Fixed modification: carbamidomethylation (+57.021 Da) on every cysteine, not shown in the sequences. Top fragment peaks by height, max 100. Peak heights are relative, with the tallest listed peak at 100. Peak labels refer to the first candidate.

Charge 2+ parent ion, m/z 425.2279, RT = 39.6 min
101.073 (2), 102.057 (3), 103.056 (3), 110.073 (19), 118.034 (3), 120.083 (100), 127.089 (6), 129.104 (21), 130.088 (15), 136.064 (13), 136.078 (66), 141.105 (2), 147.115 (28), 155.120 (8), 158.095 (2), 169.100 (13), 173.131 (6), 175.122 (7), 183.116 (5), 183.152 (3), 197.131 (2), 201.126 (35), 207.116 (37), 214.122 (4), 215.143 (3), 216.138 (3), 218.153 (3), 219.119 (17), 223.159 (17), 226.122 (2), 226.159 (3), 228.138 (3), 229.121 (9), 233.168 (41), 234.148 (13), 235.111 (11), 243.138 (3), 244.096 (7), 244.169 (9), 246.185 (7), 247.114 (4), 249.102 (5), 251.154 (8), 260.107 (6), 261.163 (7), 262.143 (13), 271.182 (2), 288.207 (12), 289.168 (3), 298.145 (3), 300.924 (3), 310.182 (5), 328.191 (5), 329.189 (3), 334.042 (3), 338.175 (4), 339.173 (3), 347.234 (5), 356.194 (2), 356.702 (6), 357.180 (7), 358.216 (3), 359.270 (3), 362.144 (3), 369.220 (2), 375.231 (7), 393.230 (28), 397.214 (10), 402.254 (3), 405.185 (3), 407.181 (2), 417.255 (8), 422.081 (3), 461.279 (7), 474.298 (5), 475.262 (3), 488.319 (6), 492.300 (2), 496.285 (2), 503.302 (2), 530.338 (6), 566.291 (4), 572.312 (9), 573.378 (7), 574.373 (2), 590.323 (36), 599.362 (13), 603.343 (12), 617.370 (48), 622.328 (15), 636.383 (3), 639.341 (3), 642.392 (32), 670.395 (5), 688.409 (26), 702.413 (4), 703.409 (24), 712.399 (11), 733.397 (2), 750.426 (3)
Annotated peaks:
y1 +K: 147.115
y2 +D: 262.143
y3 +L: 375.231
y4 +L: 488.319
y5 +D: 603.343
y6 +V: 702.413
b2 +M[+15.9949]V: 247.114
b3 +D: 362.144
y1-H2O: 129.104
y1-NH3: 130.088
b2-CH4SO: 183.116
b3-CH4SO: 298.145
b6-CH4SO: 639.341
a2: 219.119
precursor-CH4SO 2+: 393.230
Peptide candidates:
1. M[+15.9949]VDLLDK (90%)
Mods: oxidation on M1
Formula: C36H64N8O13S
Mass error: +11.6 ppm
Matched intensity: 16%
Bond coverage: 6 of 6
Apparently also in the isolation window: FLENLSK [z=2] - y2 234.148, b2 261.163, y3 347.234, y4 461.279, y5 590.323, y6 703.409

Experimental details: Recorded for this sample: material: bacterial cells; medium: meat simulation medium; time: exponential growth phase. Cleavage enzyme: trypsin. MS/MS on Q Exactive HF-X, fragmentation by HCD.